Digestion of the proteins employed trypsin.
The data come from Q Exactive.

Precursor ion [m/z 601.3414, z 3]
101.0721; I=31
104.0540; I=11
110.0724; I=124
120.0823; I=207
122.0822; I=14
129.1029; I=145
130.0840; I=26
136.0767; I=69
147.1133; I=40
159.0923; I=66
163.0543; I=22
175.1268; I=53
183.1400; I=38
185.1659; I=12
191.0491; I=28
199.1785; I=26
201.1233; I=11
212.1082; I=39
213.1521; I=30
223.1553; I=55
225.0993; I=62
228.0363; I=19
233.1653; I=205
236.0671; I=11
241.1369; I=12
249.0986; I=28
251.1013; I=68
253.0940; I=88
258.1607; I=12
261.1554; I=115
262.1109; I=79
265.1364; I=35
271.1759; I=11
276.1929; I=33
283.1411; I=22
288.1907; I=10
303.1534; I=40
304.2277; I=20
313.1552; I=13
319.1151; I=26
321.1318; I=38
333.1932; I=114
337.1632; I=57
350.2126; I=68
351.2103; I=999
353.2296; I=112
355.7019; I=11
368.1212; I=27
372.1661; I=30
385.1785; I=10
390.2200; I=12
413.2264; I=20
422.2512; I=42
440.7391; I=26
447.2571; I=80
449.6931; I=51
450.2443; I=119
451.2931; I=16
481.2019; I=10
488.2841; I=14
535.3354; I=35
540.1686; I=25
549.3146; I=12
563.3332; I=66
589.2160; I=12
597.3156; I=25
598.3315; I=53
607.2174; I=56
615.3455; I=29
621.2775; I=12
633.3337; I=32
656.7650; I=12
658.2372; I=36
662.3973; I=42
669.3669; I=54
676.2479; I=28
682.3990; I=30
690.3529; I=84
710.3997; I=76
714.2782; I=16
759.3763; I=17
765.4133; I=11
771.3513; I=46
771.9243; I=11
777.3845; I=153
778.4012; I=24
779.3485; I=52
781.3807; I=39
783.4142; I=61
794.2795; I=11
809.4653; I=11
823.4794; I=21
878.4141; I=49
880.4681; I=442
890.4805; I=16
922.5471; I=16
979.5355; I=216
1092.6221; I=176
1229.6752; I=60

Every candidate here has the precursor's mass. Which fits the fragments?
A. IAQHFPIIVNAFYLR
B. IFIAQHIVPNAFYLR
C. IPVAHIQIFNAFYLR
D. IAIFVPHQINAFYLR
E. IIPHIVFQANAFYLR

IFIAQHIVPNAFYLR, labeled B.

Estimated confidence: 0.99
Explained peaks:
880.47 → y7
979.54 → y8
120.08 → Imm-F
233.17 → a2
1092.62 → y9
110.07 → Imm-H
450.24 → int. IAQH
261.16 → b2
710.40 → b6
136.08 → Imm-Y
783.41 → y6
1229.68 → y10
337.16 → int. AQH
669.37 → y5
598.33 → y4
101.07 → Imm-Q
682.40 → a6
615.35 → y10^2
440.74 → y7^2
283.14 → int. PNA
823.48 → b7
922.55 → b8
355.70 → b6^2
271.18 → y2-NH3